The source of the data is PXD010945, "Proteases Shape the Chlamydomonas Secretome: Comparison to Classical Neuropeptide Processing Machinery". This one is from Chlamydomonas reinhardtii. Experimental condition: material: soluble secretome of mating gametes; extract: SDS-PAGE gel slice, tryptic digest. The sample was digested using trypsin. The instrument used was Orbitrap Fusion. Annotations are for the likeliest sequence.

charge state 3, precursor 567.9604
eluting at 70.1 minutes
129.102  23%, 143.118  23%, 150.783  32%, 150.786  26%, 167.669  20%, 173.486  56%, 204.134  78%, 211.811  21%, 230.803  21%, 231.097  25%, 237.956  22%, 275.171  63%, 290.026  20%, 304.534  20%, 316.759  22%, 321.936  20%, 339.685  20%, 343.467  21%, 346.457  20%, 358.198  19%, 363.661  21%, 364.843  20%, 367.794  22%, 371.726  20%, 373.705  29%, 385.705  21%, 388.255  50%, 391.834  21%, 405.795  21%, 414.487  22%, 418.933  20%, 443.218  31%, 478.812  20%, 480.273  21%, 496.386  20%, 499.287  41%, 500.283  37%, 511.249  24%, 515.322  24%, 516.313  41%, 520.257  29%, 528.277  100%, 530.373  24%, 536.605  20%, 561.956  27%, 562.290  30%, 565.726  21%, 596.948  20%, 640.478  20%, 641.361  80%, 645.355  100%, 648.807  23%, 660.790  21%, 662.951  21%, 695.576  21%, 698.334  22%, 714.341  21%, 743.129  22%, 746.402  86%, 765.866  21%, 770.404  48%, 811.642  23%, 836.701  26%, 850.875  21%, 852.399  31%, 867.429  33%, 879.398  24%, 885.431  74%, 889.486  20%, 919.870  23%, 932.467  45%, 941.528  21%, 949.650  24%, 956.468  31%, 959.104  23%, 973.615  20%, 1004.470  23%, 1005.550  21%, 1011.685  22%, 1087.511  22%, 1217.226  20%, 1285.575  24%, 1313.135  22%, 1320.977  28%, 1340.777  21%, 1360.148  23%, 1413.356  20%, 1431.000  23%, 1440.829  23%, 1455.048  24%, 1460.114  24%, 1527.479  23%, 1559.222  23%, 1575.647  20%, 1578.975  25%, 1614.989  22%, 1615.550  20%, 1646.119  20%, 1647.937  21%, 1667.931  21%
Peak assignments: 204.134 y2, 275.171 y3, 388.255 y4, 516.313 y5, 645.355 y6, 746.402 y7, 373.705 y7 2+, 932.467 y9, 528.277 b4, 641.361 b5, 770.404 b6, 385.705 b6 2+, 885.431 b7, 443.218 b7 2+, 956.468 b8, 129.102 y1-H2O, 499.287 y5-NH3, 511.249 b4-NH3, 520.257 b9-H2O 2+, 648.807 b11-H2O 2+, 500.283 a4, 561.956 prec-H2O 3+, 562.290 prec-H2O 3+ M+1
Best hit: LREELEDATEQLAGK
Reliability: near certain, 99%
PTMs: none
Elemental formula: C71H120N20O28
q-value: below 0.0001
Source protein: Uncharacterized protein (CHLRE_17g720450v5, A0A2K3CQA7)
Species: Chlamydomonas reinhardtii
Residues whose order the peaks leave open: L1-E4, G14-K15